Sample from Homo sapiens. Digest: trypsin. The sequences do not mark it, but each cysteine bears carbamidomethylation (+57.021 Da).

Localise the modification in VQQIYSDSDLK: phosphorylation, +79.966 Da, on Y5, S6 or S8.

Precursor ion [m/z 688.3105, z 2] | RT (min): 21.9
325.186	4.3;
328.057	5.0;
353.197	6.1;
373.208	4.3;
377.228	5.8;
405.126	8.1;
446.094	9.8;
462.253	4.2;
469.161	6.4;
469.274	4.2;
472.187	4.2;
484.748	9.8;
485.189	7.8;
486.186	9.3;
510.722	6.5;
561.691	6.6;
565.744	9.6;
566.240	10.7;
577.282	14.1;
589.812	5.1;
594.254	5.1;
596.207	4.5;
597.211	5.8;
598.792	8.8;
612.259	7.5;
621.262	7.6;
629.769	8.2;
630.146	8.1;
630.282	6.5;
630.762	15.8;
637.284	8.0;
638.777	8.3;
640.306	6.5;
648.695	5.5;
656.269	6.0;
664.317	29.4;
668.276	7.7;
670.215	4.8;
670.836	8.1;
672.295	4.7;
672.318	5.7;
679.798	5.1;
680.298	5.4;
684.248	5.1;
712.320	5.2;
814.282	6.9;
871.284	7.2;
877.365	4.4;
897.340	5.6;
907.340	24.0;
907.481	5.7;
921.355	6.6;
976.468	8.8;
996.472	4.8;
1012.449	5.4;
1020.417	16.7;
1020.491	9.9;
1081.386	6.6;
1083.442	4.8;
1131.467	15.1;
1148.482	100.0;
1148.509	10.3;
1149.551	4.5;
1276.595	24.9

Site assignment: Y5 (VQQIY[+79.9663]SDSDLK). y6 at 664.317 and b5 at 712.320 can be matched with the modification on Y5, but not with it on S6. y5 at 577.282, y6 at 664.317 and b5 at 712.320 can be explained by Y5 but not by S8.

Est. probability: 99%
Labelled peaks: {"462.25": "y4", "577.28": "y5", "664.32": "y6", "907.34": "y7", "1020.42": "y8", "510.72": "y8²⁺", "1148.48": "y9", "638.78": "y10²⁺", "469.27": "b4", "712.32": "b5", "1131.47": "y9-NH3", "565.74": "y9-H2O²⁺", "566.24": "y9-NH3²⁺", "629.77": "y10-H2O²⁺", "897.34": "b7-NH3", "679.80": "parent-NH3²⁺", "405.13": "int. SDSD", "446.09": "int. Y[+79.9663]SD", "680.30": "parent-NH3²⁺ isotope"}